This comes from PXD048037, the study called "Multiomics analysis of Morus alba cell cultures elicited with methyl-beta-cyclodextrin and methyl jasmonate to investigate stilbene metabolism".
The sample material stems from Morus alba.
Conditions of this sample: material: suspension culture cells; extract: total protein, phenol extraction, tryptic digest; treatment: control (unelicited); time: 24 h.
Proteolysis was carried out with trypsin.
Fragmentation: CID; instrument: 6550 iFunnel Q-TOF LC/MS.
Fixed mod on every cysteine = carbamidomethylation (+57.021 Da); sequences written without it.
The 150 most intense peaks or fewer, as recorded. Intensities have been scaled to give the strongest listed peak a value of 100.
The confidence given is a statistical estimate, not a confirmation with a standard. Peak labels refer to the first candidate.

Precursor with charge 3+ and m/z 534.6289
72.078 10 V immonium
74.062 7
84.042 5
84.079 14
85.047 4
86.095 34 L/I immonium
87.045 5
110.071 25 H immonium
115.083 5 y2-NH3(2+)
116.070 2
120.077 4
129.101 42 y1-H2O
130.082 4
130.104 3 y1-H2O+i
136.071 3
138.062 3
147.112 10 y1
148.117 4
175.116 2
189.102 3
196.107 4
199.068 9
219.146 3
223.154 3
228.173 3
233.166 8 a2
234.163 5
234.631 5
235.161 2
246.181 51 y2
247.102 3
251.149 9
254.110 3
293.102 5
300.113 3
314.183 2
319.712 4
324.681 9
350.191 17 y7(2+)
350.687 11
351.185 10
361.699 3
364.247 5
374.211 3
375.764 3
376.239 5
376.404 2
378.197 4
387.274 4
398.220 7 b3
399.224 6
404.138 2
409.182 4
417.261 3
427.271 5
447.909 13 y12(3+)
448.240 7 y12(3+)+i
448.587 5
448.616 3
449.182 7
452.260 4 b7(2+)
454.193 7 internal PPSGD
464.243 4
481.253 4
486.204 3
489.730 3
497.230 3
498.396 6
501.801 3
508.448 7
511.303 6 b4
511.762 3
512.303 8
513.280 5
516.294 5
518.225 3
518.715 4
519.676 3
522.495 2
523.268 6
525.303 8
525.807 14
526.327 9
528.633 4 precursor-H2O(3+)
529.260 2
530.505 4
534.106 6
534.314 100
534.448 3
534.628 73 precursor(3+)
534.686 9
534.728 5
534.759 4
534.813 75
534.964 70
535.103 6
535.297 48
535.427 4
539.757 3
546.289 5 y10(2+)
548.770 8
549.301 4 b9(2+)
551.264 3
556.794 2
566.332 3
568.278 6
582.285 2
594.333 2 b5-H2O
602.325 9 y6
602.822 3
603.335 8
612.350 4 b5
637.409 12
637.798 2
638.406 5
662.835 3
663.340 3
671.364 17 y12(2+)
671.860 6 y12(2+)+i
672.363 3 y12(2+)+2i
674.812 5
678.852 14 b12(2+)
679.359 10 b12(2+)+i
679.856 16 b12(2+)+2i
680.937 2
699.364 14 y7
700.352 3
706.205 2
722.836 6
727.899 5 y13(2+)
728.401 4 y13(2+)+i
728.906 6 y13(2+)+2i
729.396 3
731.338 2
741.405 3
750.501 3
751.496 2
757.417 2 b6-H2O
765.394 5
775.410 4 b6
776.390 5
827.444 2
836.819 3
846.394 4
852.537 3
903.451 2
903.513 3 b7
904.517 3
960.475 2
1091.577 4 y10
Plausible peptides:
  FIHLTYKPPSGDVK (99%)
PTMs: none
Formula: C76H116N18O20
Mass error: +2.2 ppm
Share of listed intensity explained: 37%
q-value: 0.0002
Measured neutral mass: 1600.865 Da
Order not fixed by the main ion series: S10-D12